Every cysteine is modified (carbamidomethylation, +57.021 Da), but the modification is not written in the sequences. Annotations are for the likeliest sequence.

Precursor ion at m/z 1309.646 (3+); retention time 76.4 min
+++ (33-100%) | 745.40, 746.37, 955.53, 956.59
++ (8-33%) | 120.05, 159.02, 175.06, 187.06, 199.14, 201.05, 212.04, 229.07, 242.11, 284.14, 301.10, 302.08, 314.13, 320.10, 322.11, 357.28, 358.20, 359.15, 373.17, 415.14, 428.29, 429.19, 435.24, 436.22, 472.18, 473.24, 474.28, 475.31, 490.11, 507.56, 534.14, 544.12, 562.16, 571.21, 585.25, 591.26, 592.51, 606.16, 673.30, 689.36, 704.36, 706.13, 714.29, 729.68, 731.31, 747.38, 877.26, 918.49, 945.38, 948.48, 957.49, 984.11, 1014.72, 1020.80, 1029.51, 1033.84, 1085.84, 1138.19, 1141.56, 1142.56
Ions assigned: 120.05 [imm F]; 159.02 [a2]; 175.06 [y1]; 187.06 [b2]; 322.11 [y2]; 373.17 [y6^2]; 435.24 [y3]; 472.18 [b5-18]; 490.11 [b5]; 585.25 [b6-18]; 714.29 [b7-17]; 731.31 [b7]; 745.40 [y6]; 746.37 [y6 M+1]; 945.38 [b9]; 955.53 [y8]; 956.59 [y8 M+1]; 1141.56 [y10]
Likeliest peptide: GESTDLQDVAGLQHVISMTIQGDFQDGEPLPNVLFR (fairly confident, 90%)
Modified residues: none | Formula: C171H268N46O58S | Calculated monoisotopic mass: 3925.9156 Da | Matched intensity: 48% | Bonds covered: 10 of 35 | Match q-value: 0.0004 | Protein: Ribosome biogenesis protein RPF2 (RPF2, P36160) | Organism: Saccharomyces cerevisiae

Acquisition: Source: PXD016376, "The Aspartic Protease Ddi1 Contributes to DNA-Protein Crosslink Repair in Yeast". The sample was sourced from Saccharomyces cerevisiae. Sample details: material: chromatin fraction. Proteins were proteolysed with trypsin. Instrument = Orbitrap Fusion; fragmentation = HCD. Low-resolution MS/MS; allow 0.5 m/z on fragment masses.